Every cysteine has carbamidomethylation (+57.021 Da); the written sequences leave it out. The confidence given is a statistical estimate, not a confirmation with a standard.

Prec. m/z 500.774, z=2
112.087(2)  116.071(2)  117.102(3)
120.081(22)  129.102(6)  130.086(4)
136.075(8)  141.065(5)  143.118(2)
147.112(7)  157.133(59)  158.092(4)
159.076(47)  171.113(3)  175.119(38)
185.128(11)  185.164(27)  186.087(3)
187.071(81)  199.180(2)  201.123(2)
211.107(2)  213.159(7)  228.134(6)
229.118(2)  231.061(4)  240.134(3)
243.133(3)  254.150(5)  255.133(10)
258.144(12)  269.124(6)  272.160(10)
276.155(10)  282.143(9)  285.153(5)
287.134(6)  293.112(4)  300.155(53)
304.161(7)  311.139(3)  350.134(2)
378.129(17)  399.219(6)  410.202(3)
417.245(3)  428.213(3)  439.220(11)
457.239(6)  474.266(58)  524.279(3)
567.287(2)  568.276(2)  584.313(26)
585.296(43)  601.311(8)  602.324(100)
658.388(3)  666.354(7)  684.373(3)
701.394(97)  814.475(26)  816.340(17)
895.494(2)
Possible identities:
  DALVQGLER (prob. 0.99)
Monoisotopic mass: 999.5349 Da | Explained intensity: 76% | Cleavages seen: 7 of 8 | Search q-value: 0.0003 | Order not fixed by the main ion series: D1-A2
Peak identities: 112.09 -> imm. R-NH3; 143.12 -> int(GL-CO); 157.13 -> int(AL-CO); 158.09 -> y1-NH3; 159.08 -> a2; 171.11 -> int(GL); 175.12 -> y1; 185.13 -> int(AL); 185.16 -> int(LV-CO); 186.09 -> int(QG); 187.07 -> b2; 213.16 -> int(LV); 228.13 -> int(VQ); 243.13 -> int(LE); 272.16 -> a3; 282.14 -> b3-H2O; 285.15 -> int(VQG); 287.13 -> y2-NH3; 300.16 -> b3; 304.16 -> y2; 399.22 -> b4; 417.25 -> y3; 428.21 -> int(QGLE); 457.24 -> y4-NH3; 474.27 -> y4; 585.30 -> y5-NH3; 602.32 -> y5; 701.39 -> y6; 814.48 -> y7

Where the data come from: Organisms in this study: Spodoptera frugiperda and Trichoplusia ni. Protease used: trypsin. Fragment peaks have been charge-reduced to 1+ wherever their charge could be determined.